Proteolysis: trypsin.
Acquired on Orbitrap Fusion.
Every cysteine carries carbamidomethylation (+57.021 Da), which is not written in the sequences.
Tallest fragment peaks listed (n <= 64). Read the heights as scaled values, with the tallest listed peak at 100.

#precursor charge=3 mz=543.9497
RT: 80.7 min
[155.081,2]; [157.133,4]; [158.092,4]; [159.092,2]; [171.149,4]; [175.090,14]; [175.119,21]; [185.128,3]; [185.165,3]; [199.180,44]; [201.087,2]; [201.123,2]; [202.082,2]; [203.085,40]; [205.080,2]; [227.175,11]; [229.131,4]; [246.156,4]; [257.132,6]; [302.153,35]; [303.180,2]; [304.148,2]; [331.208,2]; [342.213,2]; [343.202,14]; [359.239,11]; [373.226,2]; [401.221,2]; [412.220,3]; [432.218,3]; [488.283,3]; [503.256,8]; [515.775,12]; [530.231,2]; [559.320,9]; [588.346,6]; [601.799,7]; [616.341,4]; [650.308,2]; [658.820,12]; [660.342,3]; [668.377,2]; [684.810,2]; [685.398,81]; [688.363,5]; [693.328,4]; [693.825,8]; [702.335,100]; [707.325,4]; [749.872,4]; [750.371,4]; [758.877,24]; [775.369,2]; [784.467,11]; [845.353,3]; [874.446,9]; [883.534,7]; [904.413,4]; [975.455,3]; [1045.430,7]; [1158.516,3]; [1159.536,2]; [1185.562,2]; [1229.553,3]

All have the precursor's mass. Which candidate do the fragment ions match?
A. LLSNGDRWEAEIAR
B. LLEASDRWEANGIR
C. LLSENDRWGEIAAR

A

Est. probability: 99%
Fragment ions: 157.133 [internal IA-28], 158.092 [y(1)-17], 159.092 [imm W], 175.119 [y(1)], 185.128 [internal IA], 199.180 [a(2)], 201.087 [internal EA], 201.123 [internal LS], 202.082 [internal SN], 227.175 [b(2)], 229.131 [y(2)-17], 246.156 [y(2)], 342.213 [y(3)-17], 359.239 [y(3)], 488.283 [y(4)], 515.775 [y(8)^2], 559.320 [y(5)], 601.799 [y(10)^2], 650.308 [y(11)-17^2], 658.820 [y(11)^2], 688.363 [y(6)], 693.328 [y(12)-18^2], 693.825 [y(12)-17^2], 702.335 [y(12)^2], 749.872 [y(13)-18^2], 750.371 [y(13)-17^2], 758.877 [y(13)^2], 874.446 [y(7)], 1185.562 [y(10)-17]
Apparently also in the isolation window: AMVVPGSGLVR/2 at m/z 543.31, with 203.085 [b(2)], 302.153 [b(3)], 401.221 [b(4)], 588.346 [y(6)], 685.398 [y(7)], 784.467 [y(8)], 883.534 [y(9)]